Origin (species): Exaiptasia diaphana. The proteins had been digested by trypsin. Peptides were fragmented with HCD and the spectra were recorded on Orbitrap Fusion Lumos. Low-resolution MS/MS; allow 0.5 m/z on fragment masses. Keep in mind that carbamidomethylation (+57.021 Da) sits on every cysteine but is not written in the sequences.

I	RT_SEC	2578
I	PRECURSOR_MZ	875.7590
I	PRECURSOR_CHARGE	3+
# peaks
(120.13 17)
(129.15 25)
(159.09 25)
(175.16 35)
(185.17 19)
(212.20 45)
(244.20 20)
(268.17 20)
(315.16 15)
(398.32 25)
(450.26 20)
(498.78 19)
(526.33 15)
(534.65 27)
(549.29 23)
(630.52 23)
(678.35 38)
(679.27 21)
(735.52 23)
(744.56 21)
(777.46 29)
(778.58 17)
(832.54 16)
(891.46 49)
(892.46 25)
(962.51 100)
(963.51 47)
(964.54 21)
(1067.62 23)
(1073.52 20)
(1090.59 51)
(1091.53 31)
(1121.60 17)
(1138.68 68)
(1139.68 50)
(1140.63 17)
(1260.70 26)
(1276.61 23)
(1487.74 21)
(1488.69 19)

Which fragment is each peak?
y1 +R at 175.16 | y3 +CD at 450.26 | y4 +V at 549.29 | y5 +E at 678.35 | y6 +V at 777.46 | y7 +N at 891.46 | y8 +A at 962.51 | y9 +Q at 1090.59 | y10 +W at 1276.61 | y12 +PN at 1487.74 | y12++ at 744.56 | b7 at 735.52 | b9++ +FN at 498.78 | b10 +A at 1067.62 | b10++ at 534.65 | b11 +A at 1138.68 | b15++ at 832.54 | y9-NH3 at 1073.52 | b11-NH3 at 1121.60 | imm(F) at 120.13 | imm(W) at 159.09 | y5 M+1 at 679.27 | y6 M+1 at 778.58 | y7 M+1 at 892.46 | y8 M+1 at 963.51 | y9 M+1 at 1091.53 | b11 M+1 at 1139.68 | y12 M+1 at 1488.69

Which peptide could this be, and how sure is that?
LKEHGAVFNAAPNWQANVEVCDR - 0.99

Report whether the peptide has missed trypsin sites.
Uncut after K2; total 1.